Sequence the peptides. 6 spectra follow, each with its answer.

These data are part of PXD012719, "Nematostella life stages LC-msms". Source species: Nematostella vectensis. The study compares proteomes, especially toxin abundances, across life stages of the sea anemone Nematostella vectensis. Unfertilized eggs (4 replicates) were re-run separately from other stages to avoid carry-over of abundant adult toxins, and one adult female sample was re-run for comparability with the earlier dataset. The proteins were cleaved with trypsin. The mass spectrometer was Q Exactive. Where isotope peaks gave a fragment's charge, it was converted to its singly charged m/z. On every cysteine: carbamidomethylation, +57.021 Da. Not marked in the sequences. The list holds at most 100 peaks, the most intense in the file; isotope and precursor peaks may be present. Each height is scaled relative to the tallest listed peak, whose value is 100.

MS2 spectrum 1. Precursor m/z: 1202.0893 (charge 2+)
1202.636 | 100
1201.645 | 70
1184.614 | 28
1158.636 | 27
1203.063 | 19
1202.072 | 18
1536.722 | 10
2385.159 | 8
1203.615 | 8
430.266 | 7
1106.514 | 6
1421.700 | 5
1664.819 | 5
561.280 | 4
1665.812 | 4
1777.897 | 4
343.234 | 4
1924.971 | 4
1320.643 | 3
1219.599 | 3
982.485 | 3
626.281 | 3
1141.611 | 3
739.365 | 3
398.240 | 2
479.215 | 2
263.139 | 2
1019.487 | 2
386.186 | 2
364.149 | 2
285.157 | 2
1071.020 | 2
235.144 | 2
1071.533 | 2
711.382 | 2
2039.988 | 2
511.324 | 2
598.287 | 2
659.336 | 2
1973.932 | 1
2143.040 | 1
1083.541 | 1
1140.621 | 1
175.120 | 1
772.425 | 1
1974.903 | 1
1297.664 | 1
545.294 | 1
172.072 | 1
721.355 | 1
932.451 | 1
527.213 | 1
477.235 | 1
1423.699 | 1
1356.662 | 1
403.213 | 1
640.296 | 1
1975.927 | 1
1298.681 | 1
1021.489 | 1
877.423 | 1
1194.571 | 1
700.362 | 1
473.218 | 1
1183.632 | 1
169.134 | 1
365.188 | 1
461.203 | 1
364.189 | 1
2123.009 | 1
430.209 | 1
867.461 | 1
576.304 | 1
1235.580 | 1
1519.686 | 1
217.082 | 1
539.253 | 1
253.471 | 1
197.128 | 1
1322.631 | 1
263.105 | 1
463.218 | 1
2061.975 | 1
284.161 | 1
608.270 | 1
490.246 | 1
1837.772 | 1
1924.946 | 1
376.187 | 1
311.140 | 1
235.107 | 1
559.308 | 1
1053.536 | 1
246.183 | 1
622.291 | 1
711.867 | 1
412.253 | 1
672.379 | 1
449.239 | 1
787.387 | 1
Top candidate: YVTDFLKDTTLSSCLNDSPVK
Conf.: 0.99
Next best: n/a
Calculated mass: 2402.1675 Da | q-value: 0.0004 | Species: Nematostella vectensis
Matched peaks: 246.18 y2+ +VK, 343.23 y3+ +P, 430.27 y4+ +S, 545.29 y5+ +D, 659.34 y6+ +N, 772.43 y7+ +L, 932.45 y8+ +C, 1019.49 y9+ +S, 1106.51 y10+ +S, 1219.60 y11+ +L, 1320.64 y12+ +T, 1421.70 y13+ +T, 1536.72 y14+ +D, 1664.82 y15+ +K, 1777.90 y16+ +L, 1924.97 y17+ +F, 2039.99 y18+ +D, 1071.02 y19++ +T, 263.14 b2+ +YV, 364.19 b3+ +T, 479.22 b4+ +D, 626.28 b5+ +F, 739.37 b6+ +L, 867.46 b7+ +K, 982.49 b8+ +D, 1083.54 b9+ +T, 1297.66 b11+ +TL, 1973.93 b17+, 412.25 y4-H2O+, 1519.69 y14-NH3+, 2123.01 y19-H2O+, 461.20 b4-H2O+, 608.27 b5-H2O+, 721.36 b6-H2O+, 235.14 a2+, 598.29 a5+, 169.13 internal PV-CO, 197.13 internal PV, 217.08 internal TD, 235.11 internal DF-CO, 263.11 internal DF, 284.16 internal SPV, 364.15 internal TDF, 376.19 internal DFL, 463.22 internal VTDF, 477.24 internal TDFL, 1665.81 y15+ isotope

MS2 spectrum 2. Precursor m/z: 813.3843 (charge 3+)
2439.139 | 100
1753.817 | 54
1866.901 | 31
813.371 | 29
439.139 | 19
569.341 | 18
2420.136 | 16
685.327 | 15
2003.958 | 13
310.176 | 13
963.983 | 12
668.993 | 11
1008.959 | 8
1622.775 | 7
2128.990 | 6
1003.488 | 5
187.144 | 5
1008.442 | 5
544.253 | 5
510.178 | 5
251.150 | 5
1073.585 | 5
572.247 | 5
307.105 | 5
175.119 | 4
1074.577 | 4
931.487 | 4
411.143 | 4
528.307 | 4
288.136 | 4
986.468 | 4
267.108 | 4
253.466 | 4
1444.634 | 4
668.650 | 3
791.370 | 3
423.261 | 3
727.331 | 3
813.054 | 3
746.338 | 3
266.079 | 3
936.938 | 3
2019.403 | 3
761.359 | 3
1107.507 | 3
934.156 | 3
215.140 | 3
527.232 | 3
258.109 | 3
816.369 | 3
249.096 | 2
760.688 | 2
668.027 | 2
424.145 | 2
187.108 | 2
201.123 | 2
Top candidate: ASFEHLMAVANGDRETGNDLYK
Conf.: 0.90
Next best: n/a
Calculated mass: 2437.1332 Da | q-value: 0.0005 | Species: Nematostella vectensis
Matched peaks: 310.18 y2+ +YK, 423.26 y3+ +L, 1622.78 y15+, 1753.82 y16+ +M, 1866.90 y17+ +L, 2003.96 y18+ +H, 572.25 b5+, 685.33 b6+ +L, 816.37 b7+ +M, 986.47 b9+ +AV, 1008.44 b19++, 2128.99 b20+ +L, 288.14 b3-H2O+, 544.25 a5+

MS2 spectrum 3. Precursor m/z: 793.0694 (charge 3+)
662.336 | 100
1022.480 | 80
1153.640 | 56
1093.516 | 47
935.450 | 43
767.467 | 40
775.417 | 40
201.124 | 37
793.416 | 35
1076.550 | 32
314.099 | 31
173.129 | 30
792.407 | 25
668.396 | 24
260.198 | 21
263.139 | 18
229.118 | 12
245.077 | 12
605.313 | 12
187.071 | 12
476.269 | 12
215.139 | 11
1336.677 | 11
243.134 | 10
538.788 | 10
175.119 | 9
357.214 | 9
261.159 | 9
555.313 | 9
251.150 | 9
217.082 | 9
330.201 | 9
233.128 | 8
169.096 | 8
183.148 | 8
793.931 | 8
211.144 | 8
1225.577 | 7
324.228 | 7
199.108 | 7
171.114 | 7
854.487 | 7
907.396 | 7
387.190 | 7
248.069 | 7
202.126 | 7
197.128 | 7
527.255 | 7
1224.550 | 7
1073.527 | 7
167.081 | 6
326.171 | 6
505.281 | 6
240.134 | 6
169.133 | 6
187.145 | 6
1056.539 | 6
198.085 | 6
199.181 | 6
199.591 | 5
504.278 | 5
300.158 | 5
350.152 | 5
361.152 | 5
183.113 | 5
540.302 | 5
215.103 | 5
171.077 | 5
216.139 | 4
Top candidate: KTDPILVSLGEMASCIGETDLK
Conf.: 0.99
Next best: n/a
Calculated mass: 2376.1916 Da | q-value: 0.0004 | Species: Nematostella vectensis
Matched peaks: 260.20 y2+ +LK, 476.27 y4+ +TD, 605.31 y5+ +E, 662.34 y6+ +G, 775.42 y7+ +I, 935.45 y8+ +C, 1022.48 y9+ +S, 1093.52 y10+ +A, 1224.55 y11+ +M, 555.31 b5+, 668.40 b6+ +L, 767.47 b7+ +V, 854.49 b8+ +S, 1153.64 b11+ +LGE, 357.21 y3-H2O+, 171.11 internal LG, 173.13 internal SL-CO, 183.11 internal SL-H2O, 183.15 internal PI-CO, 187.07 internal GE, 201.12 internal SL, 211.14 internal PI, 217.08 internal TD, 229.12 internal DL, 248.07 internal SC, 324.23 internal PIL, 326.17 internal DPI, 361.15 internal SCI, 387.19 internal SLGE, 202.13 internal SL isotope

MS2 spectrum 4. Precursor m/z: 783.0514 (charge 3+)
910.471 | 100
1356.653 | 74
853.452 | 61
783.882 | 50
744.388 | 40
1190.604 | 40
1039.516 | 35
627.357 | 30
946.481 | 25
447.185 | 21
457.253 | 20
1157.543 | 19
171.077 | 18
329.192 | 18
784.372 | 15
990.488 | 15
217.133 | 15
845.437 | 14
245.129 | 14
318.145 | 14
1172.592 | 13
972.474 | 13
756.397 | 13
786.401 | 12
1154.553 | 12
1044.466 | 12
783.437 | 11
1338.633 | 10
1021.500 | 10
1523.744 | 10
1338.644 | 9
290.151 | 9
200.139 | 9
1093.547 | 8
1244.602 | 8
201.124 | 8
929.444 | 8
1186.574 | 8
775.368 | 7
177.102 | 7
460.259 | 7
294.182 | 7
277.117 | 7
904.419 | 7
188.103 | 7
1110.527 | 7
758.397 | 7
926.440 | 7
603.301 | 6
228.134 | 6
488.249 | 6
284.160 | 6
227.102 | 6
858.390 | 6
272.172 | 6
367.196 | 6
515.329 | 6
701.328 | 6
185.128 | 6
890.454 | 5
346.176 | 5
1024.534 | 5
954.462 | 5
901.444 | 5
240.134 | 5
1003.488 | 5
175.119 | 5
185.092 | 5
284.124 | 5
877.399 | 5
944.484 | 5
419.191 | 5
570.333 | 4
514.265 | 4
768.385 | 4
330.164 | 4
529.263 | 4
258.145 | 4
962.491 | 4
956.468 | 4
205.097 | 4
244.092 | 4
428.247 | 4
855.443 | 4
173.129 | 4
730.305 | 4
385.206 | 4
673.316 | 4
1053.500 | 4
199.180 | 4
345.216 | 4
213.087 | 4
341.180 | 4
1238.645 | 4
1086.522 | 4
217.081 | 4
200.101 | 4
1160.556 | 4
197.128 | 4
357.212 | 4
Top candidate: DLKAWEDEGLPFTTPSNEAVK
Conf.: 0.90
Next best: n/a
Calculated mass: 2346.1380 Da | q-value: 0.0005 | Species: Nematostella vectensis
Matched peaks: 744.39 y7+, 845.44 y8+ +T, 946.48 y9+ +T, 1093.55 y10+ +F, 1190.60 y11+ +P, 357.21 b3+ +DLK, 428.25 b4+ +A, 858.39 b7+ +WED, 1044.47 b9+ +EG, 1157.54 b10+ +L, 701.33 b12++ +PF, 929.44 y9-NH3+, 1172.59 y11-H2O+, 201.12 a2+

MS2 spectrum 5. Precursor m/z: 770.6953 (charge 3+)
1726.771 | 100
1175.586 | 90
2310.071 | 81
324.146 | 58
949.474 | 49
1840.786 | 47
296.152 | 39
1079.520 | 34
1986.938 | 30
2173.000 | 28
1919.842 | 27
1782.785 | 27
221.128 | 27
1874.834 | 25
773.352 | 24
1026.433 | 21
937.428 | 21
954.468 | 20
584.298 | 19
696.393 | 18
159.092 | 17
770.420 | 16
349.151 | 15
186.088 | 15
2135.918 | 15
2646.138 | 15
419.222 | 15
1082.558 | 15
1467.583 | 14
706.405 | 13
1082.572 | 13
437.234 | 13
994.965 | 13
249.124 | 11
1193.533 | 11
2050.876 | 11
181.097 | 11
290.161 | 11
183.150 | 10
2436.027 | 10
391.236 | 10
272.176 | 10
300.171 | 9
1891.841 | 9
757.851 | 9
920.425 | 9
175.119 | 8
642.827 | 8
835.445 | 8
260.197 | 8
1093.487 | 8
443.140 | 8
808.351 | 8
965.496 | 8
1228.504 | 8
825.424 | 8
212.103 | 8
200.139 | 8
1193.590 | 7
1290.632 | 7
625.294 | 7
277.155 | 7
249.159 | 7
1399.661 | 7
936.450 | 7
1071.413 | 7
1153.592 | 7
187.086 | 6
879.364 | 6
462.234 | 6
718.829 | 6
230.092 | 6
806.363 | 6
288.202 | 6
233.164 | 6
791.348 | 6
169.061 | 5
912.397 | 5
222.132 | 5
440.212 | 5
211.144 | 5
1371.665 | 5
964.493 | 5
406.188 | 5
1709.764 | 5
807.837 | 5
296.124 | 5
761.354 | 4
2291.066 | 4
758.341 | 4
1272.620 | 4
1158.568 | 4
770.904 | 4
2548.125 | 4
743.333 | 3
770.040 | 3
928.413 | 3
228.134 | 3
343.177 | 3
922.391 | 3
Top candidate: HWLFPDDDMAKEEPAHMIK
Conf.: 0.99
Next best: n/a
Calculated mass: 2309.0609 Da | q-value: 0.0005
Matched peaks: 260.20 y2+ +IK, 391.24 y3+ +M, 300.17 y5++ +AH, 696.39 y6+ +P, 825.42 y7+ +E, 954.47 y8+ +E, 1082.57 y9+ +K, 1153.59 y10+ +A, 642.83 y11++ +M, 1399.66 y12+ +D, 757.85 y13++ +D, 1726.77 y15+ +PD, 937.43 y16++ +F, 1986.94 y17+ +L, 2173.00 y18+ +W, 324.15 b2+ +HW, 437.23 b3+ +L, 584.30 b4+ +F, 1026.43 b8+, 1228.50 b10+ +MA, 743.33 b12++ +KE, 807.84 b13++ +E, 1782.79 b15+ +PA, 1919.84 b16+ +H, 2050.88 b17+ +M, 936.45 y8-H2O+, 806.36 y14-H2O++, 1709.76 y15-NH3+, 928.41 y16-H2O++, 419.22 b3-H2O+, 296.15 a2+, 1891.84 a16+, 2310.07 parent+, 200.14 internal AK, 443.14 internal PDDD, 159.09 imm W

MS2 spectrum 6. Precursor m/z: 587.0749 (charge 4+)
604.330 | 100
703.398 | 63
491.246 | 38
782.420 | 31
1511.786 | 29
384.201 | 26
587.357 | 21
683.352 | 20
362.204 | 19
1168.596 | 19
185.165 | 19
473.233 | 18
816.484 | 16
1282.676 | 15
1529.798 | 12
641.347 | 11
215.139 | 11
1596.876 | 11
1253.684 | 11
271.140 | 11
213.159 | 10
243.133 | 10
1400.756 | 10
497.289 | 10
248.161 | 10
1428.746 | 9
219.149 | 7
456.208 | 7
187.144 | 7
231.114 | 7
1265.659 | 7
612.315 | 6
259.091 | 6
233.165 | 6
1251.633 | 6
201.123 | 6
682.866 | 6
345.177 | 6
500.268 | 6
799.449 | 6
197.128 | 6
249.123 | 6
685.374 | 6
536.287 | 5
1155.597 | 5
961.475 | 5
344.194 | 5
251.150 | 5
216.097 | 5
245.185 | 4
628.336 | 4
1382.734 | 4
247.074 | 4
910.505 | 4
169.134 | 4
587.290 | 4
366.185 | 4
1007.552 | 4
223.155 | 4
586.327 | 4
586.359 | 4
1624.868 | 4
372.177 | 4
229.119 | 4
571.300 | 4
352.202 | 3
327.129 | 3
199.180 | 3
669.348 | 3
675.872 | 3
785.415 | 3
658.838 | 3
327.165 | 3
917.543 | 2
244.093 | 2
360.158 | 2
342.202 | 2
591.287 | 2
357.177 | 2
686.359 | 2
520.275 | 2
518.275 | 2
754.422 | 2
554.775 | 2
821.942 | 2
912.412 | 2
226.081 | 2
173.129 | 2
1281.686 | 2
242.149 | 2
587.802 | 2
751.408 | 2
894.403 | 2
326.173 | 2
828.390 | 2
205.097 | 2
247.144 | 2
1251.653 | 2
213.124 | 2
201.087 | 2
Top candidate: SILSCIPQDIVRFLVWKDR
Conf.: 0.90
Next best: n/a
Calculated mass: 2344.2726 Da | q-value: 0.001 | Species: Nematostella vectensis
Matched peaks: 604.33 y4+, 703.40 y5+ +V, 352.20 y5++, 816.48 y6+ +L, 201.12 b2+ +SI, 1382.73 b12+, 1529.80 b13+ +F, 821.94 b14++ +L, 685.37 y5-H2O+, 686.36 y5-NH3+, 799.45 y6-NH3+, 1007.55 y16-H2O++, 682.87 b12-H2O++, 683.35 b12-NH3++, 1511.79 b13-H2O+, 1624.87 b14-H2O+, 173.13 a2+, 357.18 internal QDI